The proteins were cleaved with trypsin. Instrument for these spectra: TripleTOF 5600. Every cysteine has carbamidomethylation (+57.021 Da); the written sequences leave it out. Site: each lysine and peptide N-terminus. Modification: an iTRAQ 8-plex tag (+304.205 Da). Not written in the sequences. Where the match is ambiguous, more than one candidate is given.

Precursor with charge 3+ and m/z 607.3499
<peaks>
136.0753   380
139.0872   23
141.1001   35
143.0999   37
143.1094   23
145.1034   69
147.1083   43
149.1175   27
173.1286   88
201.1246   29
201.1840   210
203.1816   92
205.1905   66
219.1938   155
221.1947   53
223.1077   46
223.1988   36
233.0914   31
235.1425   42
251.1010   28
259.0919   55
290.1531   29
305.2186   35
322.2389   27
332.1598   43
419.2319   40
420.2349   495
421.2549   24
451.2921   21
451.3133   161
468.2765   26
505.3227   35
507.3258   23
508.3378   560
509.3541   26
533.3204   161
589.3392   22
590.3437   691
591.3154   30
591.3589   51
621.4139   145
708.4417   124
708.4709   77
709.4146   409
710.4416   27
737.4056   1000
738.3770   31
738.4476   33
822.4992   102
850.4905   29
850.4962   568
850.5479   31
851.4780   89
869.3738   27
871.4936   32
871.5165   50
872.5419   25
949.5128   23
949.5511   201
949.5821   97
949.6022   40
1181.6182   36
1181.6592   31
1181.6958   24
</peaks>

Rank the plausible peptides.
DIGFIVYSIGK (secure)

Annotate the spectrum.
{"y(1)": 451.3133, "y(2)": 508.3378, "y(3)": 621.4139, "y(4)": 708.4417, "y(5)": 871.5165, "b(1)": 420.2349, "b(2)": 533.3204, "b(3)": 590.3437, "b(4)": 737.4056, "b(5)": 850.4962, "b(6)": 949.5511, "b(8)-H2O": 1181.6592, "a(2)": 505.3227, "a(4)": 709.4146, "a(5)": 822.4992, "internal SI-CO": 173.1286, "internal SI": 201.1246, "internal YS-CO": 223.1077, "internal YS-H2O": 233.0914, "internal YS": 251.1010, "Imm-Y": 136.0753}

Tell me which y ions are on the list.
y1, y2, y3, y4 and y5.